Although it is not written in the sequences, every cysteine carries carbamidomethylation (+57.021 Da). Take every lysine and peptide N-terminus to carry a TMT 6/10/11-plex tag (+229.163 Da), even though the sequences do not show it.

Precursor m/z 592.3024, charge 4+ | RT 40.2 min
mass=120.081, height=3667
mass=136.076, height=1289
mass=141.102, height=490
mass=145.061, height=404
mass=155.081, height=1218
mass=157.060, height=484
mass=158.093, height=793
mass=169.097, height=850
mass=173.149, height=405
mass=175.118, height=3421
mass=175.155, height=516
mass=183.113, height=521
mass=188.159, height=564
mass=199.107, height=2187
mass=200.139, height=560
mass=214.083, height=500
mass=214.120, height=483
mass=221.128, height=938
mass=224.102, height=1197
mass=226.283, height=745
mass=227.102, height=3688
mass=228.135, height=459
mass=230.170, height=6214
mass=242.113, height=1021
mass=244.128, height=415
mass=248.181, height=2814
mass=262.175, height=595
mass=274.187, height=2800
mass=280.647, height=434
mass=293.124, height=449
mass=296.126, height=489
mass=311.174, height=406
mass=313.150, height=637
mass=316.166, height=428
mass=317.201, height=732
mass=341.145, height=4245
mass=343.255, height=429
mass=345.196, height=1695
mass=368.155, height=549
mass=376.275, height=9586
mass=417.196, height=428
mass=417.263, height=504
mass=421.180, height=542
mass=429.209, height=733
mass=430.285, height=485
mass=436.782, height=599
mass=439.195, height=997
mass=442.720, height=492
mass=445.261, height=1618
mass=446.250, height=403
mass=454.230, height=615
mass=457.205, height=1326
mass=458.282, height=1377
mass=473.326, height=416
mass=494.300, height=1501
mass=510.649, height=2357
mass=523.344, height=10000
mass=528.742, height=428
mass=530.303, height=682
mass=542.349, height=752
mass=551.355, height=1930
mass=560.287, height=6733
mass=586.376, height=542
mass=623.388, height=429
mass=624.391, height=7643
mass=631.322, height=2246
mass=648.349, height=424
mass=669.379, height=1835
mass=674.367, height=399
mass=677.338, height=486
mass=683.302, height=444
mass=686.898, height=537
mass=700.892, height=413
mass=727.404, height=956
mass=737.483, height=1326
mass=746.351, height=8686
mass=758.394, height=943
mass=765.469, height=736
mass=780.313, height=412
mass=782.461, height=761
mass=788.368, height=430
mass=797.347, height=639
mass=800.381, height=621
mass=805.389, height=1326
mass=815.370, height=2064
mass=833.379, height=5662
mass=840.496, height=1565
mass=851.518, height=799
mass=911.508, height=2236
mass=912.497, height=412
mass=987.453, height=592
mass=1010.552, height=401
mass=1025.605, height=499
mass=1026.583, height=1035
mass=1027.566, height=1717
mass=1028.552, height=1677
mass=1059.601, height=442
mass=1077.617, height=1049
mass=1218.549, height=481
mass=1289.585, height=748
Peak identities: 376.275 y1+, 523.344 y2+, 262.175 y2++, 624.391 y3+, 737.483 y4+, 851.518 y5+, 1077.617 y7+, 317.201 b1+, 445.261 b2+, 560.287 b3+, 631.322 b4+, 746.351 b5+, 833.379 b6+, 987.453 b8+, 1218.549 b11+, 1289.585 b12+, 1059.601 y7-H2O+, 530.303 y7-H2O++, 815.370 b6-H2O+, 417.263 a2+, 805.389 a6+, 141.102 int. AP-CO, 145.061 int. GS, 155.081 int. PG, 169.097 int. AP, 199.107 int. PE-CO, 200.139 int. NL-CO, 224.102 int. SPG-H2O, 227.102 int. PE, 228.135 int. NL, 242.113 int. SPG, 313.150 int. SGAP, 341.145 int. PEN, 454.230 int. PENL, 457.205 int. PGSSGA, 120.081 immonium F, 230.170 intact tag
Likeliest peptide: SQDADSPGSSGAPENLTFK
Confidence in the match: secure, 99%
PTMs: only the fixed ones; Backbone bonds with an ion: 14 of 18; From protein: Afadin (AFDN, P55196); Order taken from the database: P7-G8, S9-G11, P13-E14

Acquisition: Source species: Homo sapiens. Experimental condition: strain: SaOS-2; material: osteosarcoma cells; tmt mix: MST4 overexpression and empty vector control, three replicates each. Peptides were produced with trypsin as the protease. Note that the data were acquired on Orbitrap Fusion with HCD fragmentation.